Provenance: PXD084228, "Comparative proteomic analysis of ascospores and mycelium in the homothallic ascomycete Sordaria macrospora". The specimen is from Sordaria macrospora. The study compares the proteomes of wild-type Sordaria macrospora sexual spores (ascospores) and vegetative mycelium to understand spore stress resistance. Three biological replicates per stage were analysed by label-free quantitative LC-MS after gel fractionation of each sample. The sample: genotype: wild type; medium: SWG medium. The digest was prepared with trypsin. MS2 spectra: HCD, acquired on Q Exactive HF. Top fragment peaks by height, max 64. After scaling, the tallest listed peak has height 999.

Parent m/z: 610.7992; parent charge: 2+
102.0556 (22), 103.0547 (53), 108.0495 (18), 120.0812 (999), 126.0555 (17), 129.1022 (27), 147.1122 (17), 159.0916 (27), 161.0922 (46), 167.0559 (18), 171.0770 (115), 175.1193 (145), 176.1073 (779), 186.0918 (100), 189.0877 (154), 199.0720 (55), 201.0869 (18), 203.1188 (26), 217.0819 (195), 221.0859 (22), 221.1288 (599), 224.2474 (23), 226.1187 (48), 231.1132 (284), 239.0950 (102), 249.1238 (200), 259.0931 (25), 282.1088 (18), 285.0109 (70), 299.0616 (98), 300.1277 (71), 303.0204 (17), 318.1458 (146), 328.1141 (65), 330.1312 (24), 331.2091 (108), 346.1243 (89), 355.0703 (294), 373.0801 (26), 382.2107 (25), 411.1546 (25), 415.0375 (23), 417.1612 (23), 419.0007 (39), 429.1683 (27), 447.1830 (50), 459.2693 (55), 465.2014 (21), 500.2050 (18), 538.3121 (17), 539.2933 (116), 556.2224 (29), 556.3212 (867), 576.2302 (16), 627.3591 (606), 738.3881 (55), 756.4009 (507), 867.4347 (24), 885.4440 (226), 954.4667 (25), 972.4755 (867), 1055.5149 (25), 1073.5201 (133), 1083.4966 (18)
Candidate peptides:
#1 FTSEEAPQGVR (0.99)
Modifications: none | Calculated monoisotopic mass: 1219.5833 Da | Error: +0.4 ppm | Intensity explained: 77% | Backbone bonds with an ion: 9 of 10 | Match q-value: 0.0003 | Protein match: Arp2/3 complex 34 kDa subunit (SMACR_00432, A0A8S8ZUI1) | Protein positions: 141-151 | Neutral mass: 1219.584 Da | Residues the ladder does not order: G9-V10
Fragment ions:
120.0812 imm. F
556.3212 y5+
972.4755 y9+
627.3591 y6+
221.1288 a2+
756.4009 y7+
231.1132 b2-H2O+
885.4440 y8+
249.1238 b2+
217.0819 internal-SE
189.0877 internal-TS
318.1458 b3-H2O+
175.1193 y1+
1073.5201 y10+
539.2933 y5-NH3+
171.0770 internal-TS-H2O
331.2091 y3+
346.1243 internal-SEE
328.1141 internal-SEE-H2O
459.2693 y4+
738.3881 y7-H2O+
199.0720 internal-SE-H2O
226.1187 internal-PQ
161.0922 internal-TS-CO
259.0931 internal-EE
954.4667 y9-H2O+
382.2107 internal-PQGV
1055.5149 y10-H2O+
867.4347 y8-H2O+
330.1312 internal-EEA
417.1612 internal-SEEA
102.0556 imm. E
465.2014 b4+
201.0869 internal-EA
576.2302 b5-H2O+